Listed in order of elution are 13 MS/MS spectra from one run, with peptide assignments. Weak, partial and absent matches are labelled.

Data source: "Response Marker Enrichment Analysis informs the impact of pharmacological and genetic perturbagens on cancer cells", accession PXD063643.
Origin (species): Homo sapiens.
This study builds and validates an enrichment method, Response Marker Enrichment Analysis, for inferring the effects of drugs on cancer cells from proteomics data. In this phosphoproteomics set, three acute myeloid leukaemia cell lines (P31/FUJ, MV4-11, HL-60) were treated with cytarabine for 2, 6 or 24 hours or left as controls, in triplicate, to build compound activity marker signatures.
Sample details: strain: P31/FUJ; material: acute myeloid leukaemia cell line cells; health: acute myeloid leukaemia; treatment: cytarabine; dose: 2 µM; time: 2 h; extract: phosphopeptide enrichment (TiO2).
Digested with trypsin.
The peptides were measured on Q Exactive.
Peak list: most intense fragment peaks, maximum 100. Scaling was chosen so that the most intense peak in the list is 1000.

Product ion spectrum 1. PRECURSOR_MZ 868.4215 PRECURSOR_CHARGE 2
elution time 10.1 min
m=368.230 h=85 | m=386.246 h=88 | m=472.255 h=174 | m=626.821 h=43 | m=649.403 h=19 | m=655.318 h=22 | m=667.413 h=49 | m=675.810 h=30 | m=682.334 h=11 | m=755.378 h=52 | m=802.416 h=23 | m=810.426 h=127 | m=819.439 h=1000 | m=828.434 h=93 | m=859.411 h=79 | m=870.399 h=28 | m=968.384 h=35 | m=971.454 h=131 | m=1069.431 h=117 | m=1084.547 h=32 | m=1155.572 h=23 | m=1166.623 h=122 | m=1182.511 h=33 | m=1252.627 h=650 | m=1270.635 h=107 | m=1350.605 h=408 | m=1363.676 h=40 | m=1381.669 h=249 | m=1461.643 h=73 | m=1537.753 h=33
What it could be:
  KKEPAITSQNS[Phospho]PEAR: good
Peak annotations:
prec-H3PO4++ 819.44
y12-H3PO4 1252.63
y12 1350.61
y13-H3PO4 1381.67
y4 472.26
y9-H3PO4 971.45
b11-H3PO4 1166.62
y9 1069.43
b3 386.25
b3-H2O 368.23
prec-H2O++ 859.41
y13-H2O 1461.64
y14-H3PO4++ 755.38
b6 667.41
y12-H3PO4++ 626.82
y8 968.38
y10 1182.51
y10-H3PO4 1084.55
y12++ 675.81
y8-H3PO4 870.40
y11-H3PO4 1155.57
y6-H3PO4 655.32
b6-H2O 649.40

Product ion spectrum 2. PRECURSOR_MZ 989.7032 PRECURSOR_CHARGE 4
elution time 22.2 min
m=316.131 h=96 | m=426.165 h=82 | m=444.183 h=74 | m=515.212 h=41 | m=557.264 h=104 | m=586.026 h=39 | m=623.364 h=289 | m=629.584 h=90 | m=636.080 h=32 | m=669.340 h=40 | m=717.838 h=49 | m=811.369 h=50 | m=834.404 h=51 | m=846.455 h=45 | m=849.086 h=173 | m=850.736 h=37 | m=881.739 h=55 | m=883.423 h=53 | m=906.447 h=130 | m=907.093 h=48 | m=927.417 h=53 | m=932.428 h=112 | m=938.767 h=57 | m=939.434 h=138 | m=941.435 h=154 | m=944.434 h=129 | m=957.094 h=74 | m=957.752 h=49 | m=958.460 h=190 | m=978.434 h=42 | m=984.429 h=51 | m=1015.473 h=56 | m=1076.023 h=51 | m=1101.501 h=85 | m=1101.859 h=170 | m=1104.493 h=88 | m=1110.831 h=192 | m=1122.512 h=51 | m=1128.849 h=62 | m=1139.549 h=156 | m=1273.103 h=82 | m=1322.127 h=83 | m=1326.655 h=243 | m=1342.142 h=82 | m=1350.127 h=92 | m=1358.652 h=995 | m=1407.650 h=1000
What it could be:
  NNSQIASGQNQPQAAAGSHQLSM[Oxidation]GQPHNAAGPS[Phospho]PHTLR: good
Peak annotations:
y27++ 1407.65
y27-H3PO4++ 1358.65
y5 623.36
y22-H3PO4++ 1139.55
y8 944.43
b5 557.26
y26-H2O++ 1350.13
b4 444.18
y27+++ 938.77
y9 1015.47
y17++ 927.42
y13++ 717.84
y8-H3PO4 846.46

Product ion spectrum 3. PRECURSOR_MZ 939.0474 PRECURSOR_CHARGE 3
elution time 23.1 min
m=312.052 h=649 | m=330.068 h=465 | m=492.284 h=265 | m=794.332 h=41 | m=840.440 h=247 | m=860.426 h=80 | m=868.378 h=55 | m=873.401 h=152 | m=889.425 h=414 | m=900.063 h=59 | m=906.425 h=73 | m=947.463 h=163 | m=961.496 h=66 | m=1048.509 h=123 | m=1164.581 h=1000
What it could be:
  S[Phospho]ETSTSDNTETYQENTSSSGHPTFK: speculative
  SETS[Phospho]TSDNTETYQENTSSSGHPTFK: speculative
  SETSTS[Phospho]DNTETYQENTSSSGHPTFK: speculative
  SETST[Phospho]SDNTETYQENTSSSGHPTFK: speculative
Same sequence; the site is what is uncertain.
Peak annotations, assuming the first:
y4 492.28
y9 947.46
y10 1048.51
y8 860.43

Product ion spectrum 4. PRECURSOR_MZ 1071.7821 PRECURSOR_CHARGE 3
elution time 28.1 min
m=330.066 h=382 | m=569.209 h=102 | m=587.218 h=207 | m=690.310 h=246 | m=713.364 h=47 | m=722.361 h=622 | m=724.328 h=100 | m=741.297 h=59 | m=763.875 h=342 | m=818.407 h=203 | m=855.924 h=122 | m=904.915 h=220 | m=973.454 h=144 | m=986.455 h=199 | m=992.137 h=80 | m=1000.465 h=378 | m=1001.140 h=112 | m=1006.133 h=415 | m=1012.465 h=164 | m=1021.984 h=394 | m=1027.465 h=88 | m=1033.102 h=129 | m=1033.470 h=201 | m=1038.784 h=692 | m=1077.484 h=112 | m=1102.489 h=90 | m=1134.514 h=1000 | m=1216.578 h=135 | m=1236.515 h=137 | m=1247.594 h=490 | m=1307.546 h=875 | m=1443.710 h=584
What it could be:
  SHMSGSPGPGGS[Phospho]NTAPST[Phospho]PVIGGSDKPGMEEK: tentative
  SHMSGSPGPGGSNT[Phospho]APST[Phospho]PVIGGSDKPGMEEK: speculative
Same sequence; the site is what is uncertain.
Peak annotations, assuming the first:
y11 1134.51
b15-H3PO4 1307.55
y14++ 722.36
y14 1443.71
y12 1247.59
y15-H3PO4++ 763.88
y6 690.31
y17++ 904.92
b6 587.22
y7 818.41
b14-H3PO4 1236.52
y17-H3PO4++ 855.92
y10 1077.48
b6-H2O 569.21
b8 741.30
y14-H2O++ 713.36

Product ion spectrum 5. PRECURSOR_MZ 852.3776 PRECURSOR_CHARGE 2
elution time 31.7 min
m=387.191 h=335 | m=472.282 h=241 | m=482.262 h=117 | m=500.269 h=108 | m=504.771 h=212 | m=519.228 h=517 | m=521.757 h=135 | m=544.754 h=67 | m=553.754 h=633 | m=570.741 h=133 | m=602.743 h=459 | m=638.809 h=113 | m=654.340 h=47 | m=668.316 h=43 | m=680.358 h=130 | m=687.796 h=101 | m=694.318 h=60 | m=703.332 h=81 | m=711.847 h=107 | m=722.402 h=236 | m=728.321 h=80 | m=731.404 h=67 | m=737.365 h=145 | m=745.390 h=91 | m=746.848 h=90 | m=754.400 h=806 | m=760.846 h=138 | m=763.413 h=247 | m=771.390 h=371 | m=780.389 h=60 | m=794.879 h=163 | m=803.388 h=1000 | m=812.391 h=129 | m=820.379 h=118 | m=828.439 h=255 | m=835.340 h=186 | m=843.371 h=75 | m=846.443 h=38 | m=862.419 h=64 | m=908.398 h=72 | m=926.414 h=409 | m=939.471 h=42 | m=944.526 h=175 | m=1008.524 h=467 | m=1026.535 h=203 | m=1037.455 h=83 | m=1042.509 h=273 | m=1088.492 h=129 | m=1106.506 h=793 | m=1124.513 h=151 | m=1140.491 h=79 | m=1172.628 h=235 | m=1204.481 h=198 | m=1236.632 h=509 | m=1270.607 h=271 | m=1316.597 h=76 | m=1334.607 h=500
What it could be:
  ISEGLPT[Phospho]PTKM[Oxidation]T[Phospho]PR: firm
Peak annotations:
prec-H3PO4++ 803.39
y9-H3PO4 1106.51
y9-H3PO4++ 553.75
b12-H3PO4 1334.61
y9++ 602.74
y7 926.41
y7-H3PO4 828.44
y9 1204.48
y9-CH4SO++ 570.74
b7-H3PO4 680.36
prec-CH4SO++ 820.38
b5-H2O 482.26
y11-H3PO4++ 638.81
b5 500.27
y11++ 687.80
y13-H3PO4++ 746.85
y12-H3PO4++ 703.33
y5 728.32
prec-H2O++ 843.37
y7-H2O 908.40
y7-CH4SO 862.42

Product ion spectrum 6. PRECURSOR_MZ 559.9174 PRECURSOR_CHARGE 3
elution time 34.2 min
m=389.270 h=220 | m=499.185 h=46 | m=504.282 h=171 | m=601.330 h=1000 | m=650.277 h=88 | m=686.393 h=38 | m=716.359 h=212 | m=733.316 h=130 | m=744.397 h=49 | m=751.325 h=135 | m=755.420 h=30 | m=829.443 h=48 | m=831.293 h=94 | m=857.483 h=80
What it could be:
  SKS[Phospho]DSYTLDPDTLR: speculative
  SKSDS[Phospho]YTLDPDTLR: speculative
  S[Phospho]KSDSYTLDPDTLR: speculative
Same sequence; the site is what is uncertain.
Peak annotations, assuming the first:
y5 601.33
y6 716.36
y4 504.28
b7-H3PO4 751.33
b7-H2O 831.29
b6-H3PO4 650.28
y7 829.44

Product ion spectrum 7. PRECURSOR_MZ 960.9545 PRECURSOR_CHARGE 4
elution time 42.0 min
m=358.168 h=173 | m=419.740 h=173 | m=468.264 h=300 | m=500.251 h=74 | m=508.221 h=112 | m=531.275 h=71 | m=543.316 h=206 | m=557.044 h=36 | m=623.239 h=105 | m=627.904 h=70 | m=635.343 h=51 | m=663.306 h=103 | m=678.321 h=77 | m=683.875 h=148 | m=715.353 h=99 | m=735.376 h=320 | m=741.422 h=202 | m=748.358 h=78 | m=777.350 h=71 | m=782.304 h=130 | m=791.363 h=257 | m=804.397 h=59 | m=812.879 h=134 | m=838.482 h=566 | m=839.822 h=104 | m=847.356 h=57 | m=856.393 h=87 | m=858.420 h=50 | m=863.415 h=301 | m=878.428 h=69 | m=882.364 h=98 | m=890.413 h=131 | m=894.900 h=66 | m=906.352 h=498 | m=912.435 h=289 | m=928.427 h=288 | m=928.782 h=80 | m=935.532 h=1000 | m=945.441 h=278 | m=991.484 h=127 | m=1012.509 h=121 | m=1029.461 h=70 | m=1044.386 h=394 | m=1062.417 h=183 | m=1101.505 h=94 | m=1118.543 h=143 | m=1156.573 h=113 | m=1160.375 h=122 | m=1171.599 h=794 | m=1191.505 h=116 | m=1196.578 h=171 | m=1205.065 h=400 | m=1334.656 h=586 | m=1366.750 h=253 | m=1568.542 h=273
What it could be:
  LEDVSKPPAYAYPAT[Phospho]PSSHPTSPPPAS[Phospho]PPPTPGITR: speculative
  LEDVSKPPAYAYPATPSSHPTS[Phospho]PPPAS[Phospho]PPPTPGITR: speculative
  LEDVSKPPAYAYPATPS[Phospho]SHPTSPPPAS[Phospho]PPPTPGITR: speculative
  LEDVSKPPAYAYPATPSS[Phospho]HPTSPPPAS[Phospho]PPPTPGITR: speculative
Same sequence; the site is what is uncertain.
Peak annotations, assuming the first:
y9 935.53
b11 1171.60
b12 1334.66
y8 838.48
y24-H3PO4++ 1205.07
y9++ 468.26
y14-H3PO4 1366.75
y5 543.32
y7 741.42
b3 358.17
y8++ 419.74
y14-H3PO4++ 683.88
y23-H3PO4++ 1156.57
int. PPAYA 500.25
y13-H3PO4++ 635.34

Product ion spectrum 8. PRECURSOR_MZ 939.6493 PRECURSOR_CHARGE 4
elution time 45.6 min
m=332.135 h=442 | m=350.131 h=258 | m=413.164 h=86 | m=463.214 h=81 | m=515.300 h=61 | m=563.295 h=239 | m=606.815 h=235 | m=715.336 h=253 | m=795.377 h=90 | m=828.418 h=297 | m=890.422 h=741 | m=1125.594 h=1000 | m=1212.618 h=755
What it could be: unknown

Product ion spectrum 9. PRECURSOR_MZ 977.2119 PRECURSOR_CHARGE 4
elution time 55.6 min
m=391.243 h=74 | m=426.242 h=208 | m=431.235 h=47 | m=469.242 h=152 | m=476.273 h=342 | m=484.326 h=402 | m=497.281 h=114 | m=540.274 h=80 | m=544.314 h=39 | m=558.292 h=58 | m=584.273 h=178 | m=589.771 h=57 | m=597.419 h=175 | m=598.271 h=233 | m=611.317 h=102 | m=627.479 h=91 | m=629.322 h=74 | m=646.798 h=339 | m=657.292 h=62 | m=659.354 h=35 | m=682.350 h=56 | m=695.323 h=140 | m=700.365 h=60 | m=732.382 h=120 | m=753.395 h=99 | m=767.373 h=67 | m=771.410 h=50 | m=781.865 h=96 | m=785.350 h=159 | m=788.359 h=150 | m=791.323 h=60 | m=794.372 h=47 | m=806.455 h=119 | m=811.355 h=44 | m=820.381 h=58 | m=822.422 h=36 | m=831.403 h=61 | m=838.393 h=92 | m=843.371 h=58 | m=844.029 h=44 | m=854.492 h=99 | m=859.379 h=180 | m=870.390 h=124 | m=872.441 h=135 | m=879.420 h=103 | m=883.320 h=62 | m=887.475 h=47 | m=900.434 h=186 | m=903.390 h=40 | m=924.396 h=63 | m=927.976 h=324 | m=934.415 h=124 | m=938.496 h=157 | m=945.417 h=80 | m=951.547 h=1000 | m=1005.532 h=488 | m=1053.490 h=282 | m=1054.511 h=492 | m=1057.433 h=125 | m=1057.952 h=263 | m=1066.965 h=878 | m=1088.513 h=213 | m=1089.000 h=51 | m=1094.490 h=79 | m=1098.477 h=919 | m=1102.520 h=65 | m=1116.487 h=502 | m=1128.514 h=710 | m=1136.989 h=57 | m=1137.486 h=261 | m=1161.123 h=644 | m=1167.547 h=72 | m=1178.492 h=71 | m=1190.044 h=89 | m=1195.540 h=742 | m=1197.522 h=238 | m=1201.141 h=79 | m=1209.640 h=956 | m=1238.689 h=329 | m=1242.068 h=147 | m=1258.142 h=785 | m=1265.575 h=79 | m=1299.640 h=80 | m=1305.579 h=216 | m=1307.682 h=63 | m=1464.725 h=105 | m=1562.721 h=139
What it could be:
  SDNSDIRPSGS[Phospho]PPPPTLPAS[Phospho]PSNHVSSLPPFIAPPGR: tentative
  SDNSDIRPSGS[Phospho]PPPPTLPASPS[Phospho]NHVSSLPPFIAPPGR: speculative
  SDNSDIRPS[Phospho]GSPPPPTLPAS[Phospho]PSNHVSSLPPFIAPPGR: speculative
Same sequence; the site is what is uncertain.
Peak annotations, assuming the first:
y9 951.55
y24-H3PO4++ 1209.64
b11-H3PO4 1098.48
b21-H3PO4++ 1066.97
b12-H3PO4 1195.54
y23-H3PO4++ 1161.12
y20++ 1054.51
y20-H3PO4++ 1005.53
y9++ 476.27
b13-H3PO4++ 646.80
y12 1238.69
b12-H3PO4++ 598.27
y4 426.24
b7 788.36
b14-H3PO4++ 695.32
y5 497.28
y8 854.49
b16++ 843.37
b16-H3PO4++ 794.37

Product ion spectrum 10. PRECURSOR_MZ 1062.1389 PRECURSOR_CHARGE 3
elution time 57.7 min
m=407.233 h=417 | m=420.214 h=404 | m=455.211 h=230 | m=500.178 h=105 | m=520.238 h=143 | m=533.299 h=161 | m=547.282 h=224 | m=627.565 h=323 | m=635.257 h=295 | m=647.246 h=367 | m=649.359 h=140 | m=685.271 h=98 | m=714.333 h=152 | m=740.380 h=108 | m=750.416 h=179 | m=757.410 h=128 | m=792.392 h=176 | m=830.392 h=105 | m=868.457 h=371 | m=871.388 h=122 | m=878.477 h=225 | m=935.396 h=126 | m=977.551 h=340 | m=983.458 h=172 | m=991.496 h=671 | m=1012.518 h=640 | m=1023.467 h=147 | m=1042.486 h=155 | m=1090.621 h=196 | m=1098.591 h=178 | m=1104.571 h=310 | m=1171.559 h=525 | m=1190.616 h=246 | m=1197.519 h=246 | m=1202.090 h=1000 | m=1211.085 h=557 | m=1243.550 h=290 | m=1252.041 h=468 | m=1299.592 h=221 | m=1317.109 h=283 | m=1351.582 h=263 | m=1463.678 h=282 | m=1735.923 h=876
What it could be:
  QTLELC[Carbamidomethyl]TFEEGS[Phospho]QMDNMLVQTNKPYK: tentative
  QTLELC[Carbamidomethyl]T[Phospho]FEEGSQMDNMLVQTNKPYK: speculative
  QT[Phospho]LELC[Carbamidomethyl]TFEEGSQMDNMLVQTNKPYK: speculative
Same sequence; the site is what is uncertain.
Peak annotations, assuming the first:
y20-H3PO4++ 1171.56
y3 407.23
y8 977.55
b4-NH3 455.21
y7 878.48
y9 1090.62
y6 750.42
y5 649.36

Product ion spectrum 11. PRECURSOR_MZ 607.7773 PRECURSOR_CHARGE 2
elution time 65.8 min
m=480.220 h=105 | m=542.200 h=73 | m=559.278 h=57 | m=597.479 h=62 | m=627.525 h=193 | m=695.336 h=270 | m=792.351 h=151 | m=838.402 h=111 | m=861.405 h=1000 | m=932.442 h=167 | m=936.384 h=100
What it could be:
  KT[Phospho]IGNTPM[Oxidation]EK: tentative
  KTIGNT[Phospho]PM[Oxidation]EK: speculative
Same sequence; the site is what is uncertain.
Peak annotations, assuming the first:
b7 792.35
b4 480.22

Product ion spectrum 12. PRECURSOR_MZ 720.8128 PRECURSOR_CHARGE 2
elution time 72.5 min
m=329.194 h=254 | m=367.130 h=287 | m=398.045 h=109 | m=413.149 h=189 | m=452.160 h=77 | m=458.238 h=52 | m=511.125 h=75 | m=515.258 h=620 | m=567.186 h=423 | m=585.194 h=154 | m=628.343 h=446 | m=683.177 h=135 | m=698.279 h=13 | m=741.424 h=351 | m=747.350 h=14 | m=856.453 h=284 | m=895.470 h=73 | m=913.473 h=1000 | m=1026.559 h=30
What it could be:
  C[Carbamidomethyl]S[Phospho]SLGDLLGEGPR: tentative
  C[Carbamidomethyl]SS[Phospho]LGDLLGEGPR: tentative
Same sequence; the site is what is uncertain.
Peak annotations, assuming the first:
y9 913.47
y5 515.26
y6 628.34
y7 741.42
y8 856.45
y3 329.19
y9-H2O 895.47
y4 458.24
y10 1026.56

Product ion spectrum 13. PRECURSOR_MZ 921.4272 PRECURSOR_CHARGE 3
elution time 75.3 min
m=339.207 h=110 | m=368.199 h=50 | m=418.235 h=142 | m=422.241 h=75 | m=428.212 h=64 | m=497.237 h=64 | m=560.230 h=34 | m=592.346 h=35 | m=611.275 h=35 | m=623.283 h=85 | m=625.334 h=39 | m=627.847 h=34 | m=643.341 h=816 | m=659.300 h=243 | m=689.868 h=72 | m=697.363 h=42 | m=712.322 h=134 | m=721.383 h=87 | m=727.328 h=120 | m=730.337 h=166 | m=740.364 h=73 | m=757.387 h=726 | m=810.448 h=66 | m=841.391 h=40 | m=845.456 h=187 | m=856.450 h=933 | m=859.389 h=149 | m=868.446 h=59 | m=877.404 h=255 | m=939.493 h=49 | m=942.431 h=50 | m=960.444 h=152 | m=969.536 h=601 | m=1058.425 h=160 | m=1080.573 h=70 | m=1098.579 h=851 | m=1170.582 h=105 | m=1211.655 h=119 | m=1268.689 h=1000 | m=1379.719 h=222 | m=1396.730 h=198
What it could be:
  SS[Phospho]GTASSVAFT[Phospho]PLQGLEIVNPQAAEK: speculative
  SSGTAS[Phospho]SVAFT[Phospho]PLQGLEIVNPQAAEK: speculative
  S[Phospho]SGTASSVAFT[Phospho]PLQGLEIVNPQAAEK: speculative
  SSGT[Phospho]ASSVAFT[Phospho]PLQGLEIVNPQAAEK: speculative
Same sequence; the site is what is uncertain.
Peak annotations, assuming the first:
y12 1268.69
y8 856.45
y10 1098.58
y6 643.34
y7 757.39
y9 969.54
b10-H3PO4 877.40
b8-H3PO4 659.30
y13-NH3 1379.72
y13 1396.73
y16-H3PO4++ 845.46
b9-H3PO4 730.34
b11-H3PO4 1058.43
y4 418.24
y11 1211.66
y7-NH3 740.36
y13-H2O++ 689.87
y10-H2O 1080.57
int. QGLE 428.21
int. PQAAE 497.24
y6-H2O 625.33
b7-H3PO4 560.23